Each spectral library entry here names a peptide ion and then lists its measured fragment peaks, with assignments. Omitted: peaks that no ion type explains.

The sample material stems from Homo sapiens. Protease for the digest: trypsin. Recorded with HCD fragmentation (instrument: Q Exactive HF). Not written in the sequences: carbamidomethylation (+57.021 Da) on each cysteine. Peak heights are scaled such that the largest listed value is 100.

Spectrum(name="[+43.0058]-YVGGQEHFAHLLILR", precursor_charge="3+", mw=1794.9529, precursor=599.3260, peak_list={120.081: (2, "imm F"), 136.076: (93, "imm Y"), 175.119: (19, "y1"), 179.081: (100, "a1"), 186.087: (3, "GQ internal"), 207.076: (70, "b1"), 243.109: (7, "GGQ internal"), 249.098: (3, "EH-H2O internal"), 257.141: (3, "HF-CO internal"), 258.108: (2, "QE internal"), 267.109: (5, "EH internal"), 271.176: (4, "y2-NH3"), 285.134: (6, "HF internal"), 288.203: (10, "y2"), 306.145: (7, "b2"), 356.172: (2, "HFA internal"), 372.150: (3, "GGQE internal"), 382.760: (3, "y6++"), 401.287: (12, "y3"), 481.215: (9, "b8++"), 491.812: (3, "y8++"), 497.613: (4, "y13+++"), 514.371: (22, "y4"), 560.342: (17, "y9++"), 615.857: (4, "y10-H2O++"), 624.864: (5, "y10++"), 627.455: (21, "y5"), 679.889: (2, "y11-H2O++"), 680.383: (5, "y11-NH3++"), 717.406: (9, "y12++"), 736.909: (4, "y13-H2O++"), 737.406: (7, "y13-NH3++"), 745.915: (73, "y13++"), 764.513: (27, "y6"), 786.937: (3, "y14-NH3++"), 795.450: (22, "y14++"), 835.550: (40, "y7"), 982.619: (39, "y8"), 1119.678: (16, "y9"), 1248.722: (5, "y10")})
Conf.: 85%